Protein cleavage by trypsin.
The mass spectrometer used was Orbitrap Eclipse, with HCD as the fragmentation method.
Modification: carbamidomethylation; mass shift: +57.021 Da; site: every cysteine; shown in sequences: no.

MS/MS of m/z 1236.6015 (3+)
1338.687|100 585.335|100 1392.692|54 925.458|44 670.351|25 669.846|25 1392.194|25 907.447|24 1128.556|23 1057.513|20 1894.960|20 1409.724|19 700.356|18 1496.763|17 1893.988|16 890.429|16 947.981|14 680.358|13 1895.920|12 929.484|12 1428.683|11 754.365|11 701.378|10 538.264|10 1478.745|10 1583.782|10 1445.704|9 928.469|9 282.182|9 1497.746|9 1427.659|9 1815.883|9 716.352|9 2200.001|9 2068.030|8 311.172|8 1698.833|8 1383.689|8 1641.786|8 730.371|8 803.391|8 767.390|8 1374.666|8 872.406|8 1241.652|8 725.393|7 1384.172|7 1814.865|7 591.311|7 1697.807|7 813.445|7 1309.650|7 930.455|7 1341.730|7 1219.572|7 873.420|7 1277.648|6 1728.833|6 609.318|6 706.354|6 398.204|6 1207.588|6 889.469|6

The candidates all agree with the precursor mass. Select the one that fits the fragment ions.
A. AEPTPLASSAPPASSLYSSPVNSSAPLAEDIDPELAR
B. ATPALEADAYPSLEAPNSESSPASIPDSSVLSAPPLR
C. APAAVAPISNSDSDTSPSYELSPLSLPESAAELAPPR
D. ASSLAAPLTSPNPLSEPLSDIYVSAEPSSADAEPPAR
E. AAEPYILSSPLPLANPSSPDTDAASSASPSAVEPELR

AEPTPLASSAPPASSLYSSPVNSSAPLAEDIDPELAR, listed as A. How many b and y ions does each candidate match? 22 for A, 0 for B, 1 for C, 0 for D and 1 for E.

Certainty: probable
Peak assignments:
282.182,internal-PLA
311.172,internal-PVN
398.204,internal-SPVN
585.335,y5
591.311,b6-H2O
609.318,b6
669.846,y12^2
670.351,y12^2+i
680.358,b7
700.356,y6
767.390,b8
813.445,y7
890.429,y17-NH3^2
907.447,b10-H2O
925.458,b10
928.469,y8
1057.513,y9
1128.556,y10
1207.588,y23-NH3^2
1241.652,y11
1277.648,b14
1338.687,y12
1383.689,y27-NH3^2
1392.194,y27^2
1392.692,y13-NH3
1409.724,y13
1478.745,y14-H2O
1496.763,y14
1583.782,y15
1697.807,y16
1814.865,b19
1815.883,b19+i
1893.988,y18
2068.030,y20